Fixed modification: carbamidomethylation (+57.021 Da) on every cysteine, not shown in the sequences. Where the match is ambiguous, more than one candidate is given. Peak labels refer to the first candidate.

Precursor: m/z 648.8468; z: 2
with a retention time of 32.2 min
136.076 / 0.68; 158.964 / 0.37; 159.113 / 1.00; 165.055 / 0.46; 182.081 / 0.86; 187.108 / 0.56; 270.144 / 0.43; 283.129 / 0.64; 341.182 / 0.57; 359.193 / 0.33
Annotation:
immonium Y: 136.076
a2: 159.113
y1: 182.081
b2: 187.108
b3-18: 270.144
y2: 283.129
b4-18: 341.182
b4: 359.193
Candidate: SVTAIVWTGVTY (90%)
Calculated mass: 1295.6762 Da | Mass error: +2.2 ppm | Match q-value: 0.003 | Neutral mass: 1295.679 Da | Order not shown by the fragments: S1-V2, T3-A4, I5-V10

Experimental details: The digest was prepared with trypsin. Spectra from Q Exactive.